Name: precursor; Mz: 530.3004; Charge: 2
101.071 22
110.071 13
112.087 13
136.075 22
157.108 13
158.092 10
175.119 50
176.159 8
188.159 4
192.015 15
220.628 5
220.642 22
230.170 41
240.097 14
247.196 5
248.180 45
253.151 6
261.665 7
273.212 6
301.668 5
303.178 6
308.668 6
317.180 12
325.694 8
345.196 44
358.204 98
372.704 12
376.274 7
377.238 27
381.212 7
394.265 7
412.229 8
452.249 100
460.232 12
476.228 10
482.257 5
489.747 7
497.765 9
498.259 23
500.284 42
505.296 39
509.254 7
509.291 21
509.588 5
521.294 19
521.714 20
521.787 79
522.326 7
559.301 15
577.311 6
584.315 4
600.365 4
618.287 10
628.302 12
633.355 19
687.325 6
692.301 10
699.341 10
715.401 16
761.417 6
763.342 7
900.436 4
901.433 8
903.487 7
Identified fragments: y1 at 175.119; y4 at 460.232; y5^2 at 308.668; y6 at 715.401; y6^2 at 358.204; b1 at 345.196; b3 at 600.365; y1-H2O at 157.108; y1-NH3 at 158.092; precursor-H2O^2 at 521.294; precursor-NH3^2 at 521.787; Imm-R-NH3 at 112.087; whole tag at 230.170
Candidate: (tmt)-DVRPMGR (confidence 0.85)
Mass error: +0.4 ppm; Intensity explained: 36%; Bond coverage: 4 of 6; Species: Oceanidesulfovibrio marinus; Precursor neutral mass: 1058.586 Da; Residues whose order the peaks leave open: P4-G6

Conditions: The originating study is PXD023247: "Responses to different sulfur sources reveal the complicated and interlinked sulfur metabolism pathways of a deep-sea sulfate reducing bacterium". Organism(s): Oceanidesulfovibrio marinus. Sample conditions: run type: fraction series; strain: CS1; material: cells. Protease: trypsin. Measured on Q Exactive Plus (HCD).